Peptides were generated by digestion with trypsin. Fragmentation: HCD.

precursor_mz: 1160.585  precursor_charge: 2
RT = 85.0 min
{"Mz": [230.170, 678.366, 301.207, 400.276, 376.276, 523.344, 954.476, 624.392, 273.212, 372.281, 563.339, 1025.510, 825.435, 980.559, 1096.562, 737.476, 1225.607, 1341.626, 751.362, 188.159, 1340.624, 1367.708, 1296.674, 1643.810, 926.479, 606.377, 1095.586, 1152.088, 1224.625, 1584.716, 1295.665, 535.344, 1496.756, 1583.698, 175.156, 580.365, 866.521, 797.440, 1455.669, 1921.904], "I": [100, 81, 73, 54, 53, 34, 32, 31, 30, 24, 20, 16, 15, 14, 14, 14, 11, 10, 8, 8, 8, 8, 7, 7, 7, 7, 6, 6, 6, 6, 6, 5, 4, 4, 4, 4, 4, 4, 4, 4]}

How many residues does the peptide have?
Number of residues: 16.

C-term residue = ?
Residue: lysine (K).

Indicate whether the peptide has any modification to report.
Yes (a TMT 6/10/11-plex tag on the N-terminus and a TMT 6/10/11-plex tag on K16).

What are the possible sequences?
[TMT6plex]-AVYDFEAAEDNELTFK[TMT6plex]
ID confidence: almost certain, 99%

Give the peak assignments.
230.170: tag ion
273.212: a1
301.207: b1
372.281: a2
376.276: y1
400.276: b2
523.344: y2
535.344: a3
563.339: b3
606.377: y3-H2O
624.392: y3
678.366: b4
737.476: y4
797.440: a5
825.435: b5
866.521: y5
926.479: a6
954.476: b6
980.559: y6
1025.510: b7
1095.586: y7
1152.088: precursor-NH3++
1224.625: y8
1295.665: y9
1296.674: y9 M+1
1340.624: b10
1341.626: b10 M+1
1583.698: b12